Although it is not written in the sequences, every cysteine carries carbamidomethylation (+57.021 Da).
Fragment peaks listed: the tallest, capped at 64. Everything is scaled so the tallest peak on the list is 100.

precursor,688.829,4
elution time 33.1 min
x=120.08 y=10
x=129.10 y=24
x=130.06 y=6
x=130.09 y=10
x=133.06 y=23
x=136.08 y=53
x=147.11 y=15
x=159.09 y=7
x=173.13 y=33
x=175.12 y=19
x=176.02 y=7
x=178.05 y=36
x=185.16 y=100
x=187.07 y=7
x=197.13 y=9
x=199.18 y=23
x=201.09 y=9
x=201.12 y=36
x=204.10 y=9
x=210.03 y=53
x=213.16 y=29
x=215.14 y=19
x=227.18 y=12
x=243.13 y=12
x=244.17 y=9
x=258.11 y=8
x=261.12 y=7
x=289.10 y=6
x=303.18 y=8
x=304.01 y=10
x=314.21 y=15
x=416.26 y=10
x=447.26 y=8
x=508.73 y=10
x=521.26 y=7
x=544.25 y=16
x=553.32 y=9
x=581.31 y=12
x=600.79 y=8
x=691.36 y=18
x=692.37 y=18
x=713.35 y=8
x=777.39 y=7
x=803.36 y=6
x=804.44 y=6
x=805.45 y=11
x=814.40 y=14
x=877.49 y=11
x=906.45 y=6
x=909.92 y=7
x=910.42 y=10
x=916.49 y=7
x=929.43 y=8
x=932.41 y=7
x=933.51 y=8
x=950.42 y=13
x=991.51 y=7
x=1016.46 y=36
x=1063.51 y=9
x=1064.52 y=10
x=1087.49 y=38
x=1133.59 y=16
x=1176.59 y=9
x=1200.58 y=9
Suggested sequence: LTGPGEASSGVGHSLKNYM(ox)EEDESLK with an M+1 precursor, probability 0.30
Precursor neutral mass: 2751.287 Da (M+1 peak)
Assigned peaks: y1 +K 147.11, y19 2+ 1063.51, b2 +LT 215.14, b8 713.35, b20 2+ 1016.46, y1-H2O 129.10, y1-NH3 130.09, b2-H2O 197.13, a3 244.17, imm(Y) 136.08

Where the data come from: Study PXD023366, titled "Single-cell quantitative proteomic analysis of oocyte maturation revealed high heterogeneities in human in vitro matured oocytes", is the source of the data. Organism: Homo sapiens. The sample: material: oocyte (single cell); time: metaphase II; treatment: in vitro maturation. Protein cleavage by trypsin. Precursors were fragmented using HCD; instrument: Q Exactive HF.